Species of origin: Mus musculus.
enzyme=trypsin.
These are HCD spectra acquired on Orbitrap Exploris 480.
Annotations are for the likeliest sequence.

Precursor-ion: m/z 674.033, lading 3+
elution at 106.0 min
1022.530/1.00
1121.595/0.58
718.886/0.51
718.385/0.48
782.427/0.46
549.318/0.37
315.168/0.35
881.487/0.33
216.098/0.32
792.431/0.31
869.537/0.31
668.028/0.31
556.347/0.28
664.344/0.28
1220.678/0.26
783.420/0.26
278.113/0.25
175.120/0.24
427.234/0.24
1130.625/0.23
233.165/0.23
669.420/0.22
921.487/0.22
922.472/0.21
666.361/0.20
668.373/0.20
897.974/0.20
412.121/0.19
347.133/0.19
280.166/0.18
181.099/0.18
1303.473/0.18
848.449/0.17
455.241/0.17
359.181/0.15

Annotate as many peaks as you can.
{"y(1)": 175.120, "y(4)": 549.318, "y(5)": 664.344, "y(6)": 792.431, "y(7)": 921.487, "y(8)": 1022.530, "y(9)": 1121.595, "y(10)": 1220.678, "y(12)^2+": 718.385, "y(14)^2+": 848.449, "y(15)^2+": 897.974, "y(11)-NH3^2+": 666.361, "b(7)-H2O": 782.427, "b(8)-H2O": 881.487, "precursor-H2O^3+": 668.028, "int. SQ": 216.098, "int. SQV": 315.168, "y(12)^2+ 13C": 718.886}

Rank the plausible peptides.
QPVFISQVVTEKDFLNR
ID confidence: firm

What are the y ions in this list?
y1, y4, y5, y6, y7, y8, y9, y10, y12, y14 and y15.

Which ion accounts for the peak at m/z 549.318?
Peak at m/z 549.318, assigned y(4): the last 4 residues (FLNR), charge 1+.